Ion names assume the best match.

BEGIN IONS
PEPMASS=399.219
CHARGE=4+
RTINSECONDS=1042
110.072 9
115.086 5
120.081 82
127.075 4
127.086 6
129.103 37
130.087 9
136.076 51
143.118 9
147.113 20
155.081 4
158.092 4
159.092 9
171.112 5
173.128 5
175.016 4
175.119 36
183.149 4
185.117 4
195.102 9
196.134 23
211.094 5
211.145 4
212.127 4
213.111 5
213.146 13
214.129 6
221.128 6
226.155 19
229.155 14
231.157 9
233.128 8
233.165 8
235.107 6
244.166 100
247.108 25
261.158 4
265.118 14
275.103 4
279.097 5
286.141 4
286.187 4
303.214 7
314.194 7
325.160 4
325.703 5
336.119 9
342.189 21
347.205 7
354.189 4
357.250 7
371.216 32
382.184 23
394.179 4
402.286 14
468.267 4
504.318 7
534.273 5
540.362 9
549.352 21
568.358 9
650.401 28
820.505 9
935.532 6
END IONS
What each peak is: 175.12 = y1 +R, 303.21 = y2 +K, 402.29 = y3 +V, 549.35 = y4 +F, 650.40 = y5 +T, 325.70 = y5(2+), 820.51 = y7 +GL, 935.53 = y8 +D, 468.27 = y8(2+), 214.13 = b2 +RG, 342.19 = b3 +Q, 158.09 = y1-NH3, 286.19 = y2-NH3, 325.16 = b3-NH3, 382.18 = b4-NH3, 314.19 = a3, 286.14 = internal-DGL, 336.12 = internal-YDG, 120.08 = F immonium, 136.08 = Y immonium
Possible identities: {"RGQGPYDGLTFVKR": "99%"}
Modified residues: none; Molecular formula: C71H112N22O20; Explained intensity: 41%; Backbone bonds with an ion: 9 of 13; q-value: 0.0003; Precursor neutral mass: 1592.847 Da; Residues the ladder does not order: R1-G2, G4-Y6, G8-L9

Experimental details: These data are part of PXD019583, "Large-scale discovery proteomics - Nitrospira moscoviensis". The sample originates from Nitrospira moscoviensis. Sample conditions: strain: M-1; genome: NZ_CP011801.1; material: cells; medium: NOB mineral salts medium with nitrite; setting: membrane bioreactor, steady state; extract: membrane protein fraction (DDM solubilised). enzyme=trypsin. These spectra were measured on Q Exactive.